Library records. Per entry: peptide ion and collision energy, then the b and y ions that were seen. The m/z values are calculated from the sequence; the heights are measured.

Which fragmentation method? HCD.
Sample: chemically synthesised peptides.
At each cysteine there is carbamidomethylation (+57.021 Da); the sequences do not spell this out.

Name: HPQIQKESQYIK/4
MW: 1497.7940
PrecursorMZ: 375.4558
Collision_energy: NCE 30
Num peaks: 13
147.113 511 y1
182.092 46 b3 2+
212.134 16 y3 2+
235.119 999 b2
260.197 261 y2
363.178 364 b3
423.260 192 y3
431.233 53 b7 2+
474.749 72 b8 2+
476.262 84 b4
604.320 108 b5
638.351 50 y5
767.393 89 y6

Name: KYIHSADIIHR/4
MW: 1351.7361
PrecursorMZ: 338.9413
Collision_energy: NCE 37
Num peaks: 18
156.593 113 y2 2+
175.119 877 y1
213.135 31 y3 2+
271.658 35 b4 2+
292.166 13 b2
312.178 999 y2
315.174 20 b5 2+
327.190 19 y5 2+
405.250 26 b3
406.225 12 y7 2+
425.262 457 y3
474.754 22 y8 2+
538.346 196 y4
542.309 30 b4
653.373 146 y5
724.410 67 y6
811.442 147 y7
815.405 22 b7

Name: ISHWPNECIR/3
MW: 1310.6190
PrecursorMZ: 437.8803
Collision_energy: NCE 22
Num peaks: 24
175.119 103 y1
201.123 86 b2
224.620 37 y3 2+
262.634 19 b4 2+
288.203 172 y2
289.142 29 y4 2+
311.161 38 b5 2+
338.182 96 b3
368.182 188 b6 2+
394.690 134 y6 2+
432.704 128 b7 2+
448.234 433 y3
487.729 73 y7 2+
512.719 10 b8 2+
524.262 138 b4
556.259 81 y8 2+
577.276 360 y4
599.775 999 y9 2+
621.314 21 b5
691.319 113 y5
735.357 58 b6
788.372 170 y6
864.400 21 b7
974.451 101 y7

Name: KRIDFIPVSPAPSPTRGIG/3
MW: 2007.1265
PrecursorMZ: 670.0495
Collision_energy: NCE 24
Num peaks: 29
189.123 16 y2
300.677 39 y6 2+
344.193 8 y7 2+
387.237 62 b6 2+
392.719 914 y8 2+
428.238 66 y9 2+
435.763 128 b7 2+
476.764 942 y10 2+
485.298 251 b8 2+
513.314 32 b4
520.280 593 y11 2+
528.814 583 b9 2+
577.340 142 b10 2+
600.346 145 y6
612.859 860 b11 2+
618.341 430 y13 2+
660.383 39 b5
687.378 69 y7
704.901 47 b13 2+
773.467 361 b6
784.431 999 y8
855.468 101 y9
952.521 396 y10
969.588 254 b8
1039.553 187 y11
1056.620 275 b9
1138.621 15 y12
1224.710 110 b11
1235.674 24 y13

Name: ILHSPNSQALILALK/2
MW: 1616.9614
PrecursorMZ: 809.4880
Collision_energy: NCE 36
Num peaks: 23
147.113 448 y1
227.175 133 b2
260.197 354 y2
331.234 282 y3
364.234 999 b3
444.318 312 y4
451.266 247 b4
474.749 326 b9 2+
531.291 157 b10 2+
557.402 226 y5
587.833 65 b11 2+
670.486 101 y6
696.404 149 y13 2+
741.523 114 y7
877.453 62 b8
948.490 469 b9
956.614 77 y9
1061.574 462 b10
1070.657 66 y10
1167.710 543 y11
1174.658 178 b11
1254.742 219 y12
1358.779 50 b13

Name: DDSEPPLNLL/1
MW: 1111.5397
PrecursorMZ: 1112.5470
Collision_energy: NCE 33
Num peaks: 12
231.061 18 b2
245.186 6 y2
318.093 14 b3
359.229 9 y3
447.136 7 b4
544.189 12 b5
569.366 64 y5
641.241 19 b6
666.419 999 y6
754.325 41 b7
868.368 45 b8
981.452 34 b9

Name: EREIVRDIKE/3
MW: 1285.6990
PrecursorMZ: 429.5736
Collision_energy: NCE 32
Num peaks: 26
148.060 441 y1
208.100 3 b3 2+
264.642 2 b4 2+
276.155 61 y2
286.151 25 b2
314.177 1 b5 2+
330.687 2 y5 2+
380.222 6 y6 2+
389.239 27 y3
392.227 54 b6 2+
415.194 37 b3
436.764 9 y7 2+
449.741 999 b7 2+
501.285 9 y8 2+
504.266 4 y4
506.283 144 b8 2+
528.278 30 b4
570.330 291 b9 2+
579.336 106 y9 2+
627.346 11 b5
660.367 3 y5
759.436 2 y6
783.447 1 b6
872.520 2 y7
898.474 1 b7
1011.558 1 b8

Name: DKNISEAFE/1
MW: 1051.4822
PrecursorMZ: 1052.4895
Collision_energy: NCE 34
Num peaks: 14
148.060 37 y1
244.129 895 b2
295.129 208 y2
358.172 999 b3
366.166 55 y3
471.256 514 b4
495.209 33 y4
558.288 134 b5
687.331 173 b6
695.325 52 y6
758.368 200 b7
809.368 7 y7
905.436 82 b8
937.463 21 y8

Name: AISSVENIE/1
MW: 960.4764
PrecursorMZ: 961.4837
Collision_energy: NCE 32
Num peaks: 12
148.060 96 y1
185.128 999 b2
261.145 366 y2
272.160 409 b3
359.193 367 b4
375.187 186 y3
458.261 305 b5
504.230 69 y4
587.304 402 b6
603.298 42 y5
701.346 358 b7
814.430 284 b8

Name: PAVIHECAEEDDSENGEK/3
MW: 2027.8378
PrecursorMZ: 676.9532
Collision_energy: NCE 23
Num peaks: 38
147.113 102 y1
169.097 297 b2
259.658 37 b5 2+
268.166 117 b3
324.179 148 b6 2+
333.177 91 y3
404.195 339 b7 2+
439.713 427 b8 2+
447.220 130 y4
504.234 999 b9 2+
511.699 119 y9 2+
518.309 178 b5
568.756 836 b10 2+
576.262 131 y5
611.739 30 y11 2+
626.269 485 b11 2+
647.351 114 b6
663.294 452 y6
683.783 485 b12 2+
691.754 75 y12 2+
727.299 74 b13 2+
756.276 154 y13 2+
778.321 412 y7
791.820 102 b14 2+
807.382 32 b7
824.805 197 y14 2+
848.841 38 b15 2+
878.419 119 b8
881.347 215 y15 2+
893.348 702 y8
930.881 704 y16 2+
941.873 71 b17 2+
966.400 493 y17 2+
1007.461 158 b9
1022.391 545 y9
1136.504 28 b10
1151.433 231 y10
1222.471 80 y11

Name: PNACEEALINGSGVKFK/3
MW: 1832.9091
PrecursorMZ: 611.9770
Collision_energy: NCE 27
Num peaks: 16
147.113 387 y1
212.103 129 b2
361.713 83 y7 2+
418.735 249 y8 2+
475.277 301 y9 2+
572.213 104 b5
578.366 104 y5
696.380 101 y13 2+
701.256 122 b6
722.420 490 y7
772.293 729 b7
811.914 347 y15 2+
836.462 999 y8
868.935 280 y16 2+
885.377 841 b8
949.547 292 y9

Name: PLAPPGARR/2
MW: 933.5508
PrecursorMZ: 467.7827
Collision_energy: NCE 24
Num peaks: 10
175.119 183 y1
211.144 226 b2
282.181 296 b3
327.196 999 y6 2+
362.714 451 y7 2+
419.256 77 y8 2+
556.331 125 y5
653.384 343 y6
724.421 169 y7
760.446 94 b8